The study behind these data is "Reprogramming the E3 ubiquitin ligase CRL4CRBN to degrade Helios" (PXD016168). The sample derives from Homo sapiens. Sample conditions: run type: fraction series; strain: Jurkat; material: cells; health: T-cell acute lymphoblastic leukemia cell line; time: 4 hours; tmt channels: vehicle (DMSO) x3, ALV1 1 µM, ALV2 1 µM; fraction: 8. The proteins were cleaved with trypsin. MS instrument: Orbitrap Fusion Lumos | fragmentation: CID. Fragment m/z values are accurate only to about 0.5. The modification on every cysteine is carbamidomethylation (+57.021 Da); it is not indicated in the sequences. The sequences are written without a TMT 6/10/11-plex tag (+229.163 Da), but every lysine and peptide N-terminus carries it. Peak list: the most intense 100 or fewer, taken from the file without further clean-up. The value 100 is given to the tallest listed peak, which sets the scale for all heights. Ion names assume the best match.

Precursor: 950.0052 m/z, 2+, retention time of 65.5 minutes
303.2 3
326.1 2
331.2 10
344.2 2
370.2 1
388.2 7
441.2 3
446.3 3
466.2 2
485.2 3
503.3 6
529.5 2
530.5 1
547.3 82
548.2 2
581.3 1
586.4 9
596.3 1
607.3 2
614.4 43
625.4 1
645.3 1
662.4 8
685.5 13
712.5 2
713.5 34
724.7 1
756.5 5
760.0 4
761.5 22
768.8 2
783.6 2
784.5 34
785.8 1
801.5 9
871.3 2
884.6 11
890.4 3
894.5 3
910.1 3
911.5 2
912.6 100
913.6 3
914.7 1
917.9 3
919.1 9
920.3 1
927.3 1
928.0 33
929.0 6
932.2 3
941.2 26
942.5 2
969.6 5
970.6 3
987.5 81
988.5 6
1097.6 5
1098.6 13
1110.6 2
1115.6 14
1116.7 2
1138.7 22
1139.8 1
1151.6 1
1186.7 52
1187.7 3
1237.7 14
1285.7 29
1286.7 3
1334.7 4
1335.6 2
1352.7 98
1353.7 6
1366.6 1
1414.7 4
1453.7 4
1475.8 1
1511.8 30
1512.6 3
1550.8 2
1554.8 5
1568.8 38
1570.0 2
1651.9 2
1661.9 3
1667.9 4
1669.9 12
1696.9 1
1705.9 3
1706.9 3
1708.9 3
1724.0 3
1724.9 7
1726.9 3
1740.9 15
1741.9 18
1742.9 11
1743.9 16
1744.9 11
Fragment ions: b7 912.6 | b11 1352.7 | y5 547.3 | y9 987.5 | y11 1186.7 | b4 614.4 | y15 1568.8 | b6 784.5 | b5 713.5 | y14 1511.8 | y12 1285.7 | prec-H2O++ 941.2 | b9 1138.7 | y7 761.5 | y10 1115.6 | b10 1237.7 | a5 685.5 | y10-NH3 1098.6 | a7 884.6 | b1 331.2 | a4 586.4 | y6 662.4 | b15 1724.9 | b2 388.2 | y9 M+1 988.5 | b11 M+1 1353.7 | y9-H2O 969.6 | y10-H2O 1097.6 | b13 1554.8 | y13 1414.7 | b12 1453.7 | b11-H2O 1334.7 | b14 1667.9 | b7 M+1 913.6 | y12 M+1 1286.7 | a1 303.2 | y4 446.3 | b7-H2O 894.5 | y14 M+1 1512.6 | y8 890.4 | y11 M+1 1187.7 | b11-H2O M+1 1335.6 | y15 M+1 1570.0 | y5-H2O 529.5 | y5 M+1 548.2 | y10 M+1 1116.7 | b9 M+1 1139.8
Likeliest peptide: TGPEVAQPEVDTTLGR (confidence 99%)
Modified residues: only the fixed ones; From protein: Carboxylesterase 3 (CES3, Q6UWW8); Taxon: Homo sapiens; Precursor neutral mass: 1897.996 Da; Peptide ends: one end was not made by the enzyme